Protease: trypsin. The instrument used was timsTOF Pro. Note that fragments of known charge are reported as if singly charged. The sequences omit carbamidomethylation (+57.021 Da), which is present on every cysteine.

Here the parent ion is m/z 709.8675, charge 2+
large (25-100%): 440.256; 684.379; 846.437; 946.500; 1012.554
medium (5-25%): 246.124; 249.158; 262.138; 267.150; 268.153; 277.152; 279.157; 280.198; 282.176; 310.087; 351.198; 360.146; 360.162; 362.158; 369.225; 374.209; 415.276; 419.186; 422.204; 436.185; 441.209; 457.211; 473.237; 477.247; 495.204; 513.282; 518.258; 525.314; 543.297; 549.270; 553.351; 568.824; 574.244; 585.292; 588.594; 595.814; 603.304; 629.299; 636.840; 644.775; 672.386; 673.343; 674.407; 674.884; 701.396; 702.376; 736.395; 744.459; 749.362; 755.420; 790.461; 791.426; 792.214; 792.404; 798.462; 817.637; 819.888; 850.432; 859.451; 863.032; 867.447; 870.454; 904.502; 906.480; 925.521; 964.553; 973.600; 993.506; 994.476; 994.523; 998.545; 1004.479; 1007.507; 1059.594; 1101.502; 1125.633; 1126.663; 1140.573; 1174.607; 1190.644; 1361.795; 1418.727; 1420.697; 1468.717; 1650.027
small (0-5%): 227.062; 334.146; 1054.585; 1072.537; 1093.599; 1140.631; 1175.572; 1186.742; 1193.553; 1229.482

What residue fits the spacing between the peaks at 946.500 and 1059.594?
Gap: 113.094 | Match: leucine or isoleucine (L/I) | Residue mass: 113.084

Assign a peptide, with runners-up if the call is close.
#1 FPDLPFVALEDR	very strong, 99%

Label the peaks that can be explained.
946.500 y_8
684.379 y_6-H2O
603.304 y_5
1174.607 y_10
473.237 b_4
1059.594 y_9
1418.727 p
702.376 y_6
585.292 y_5-H2O
360.162 b_3
419.186 y_3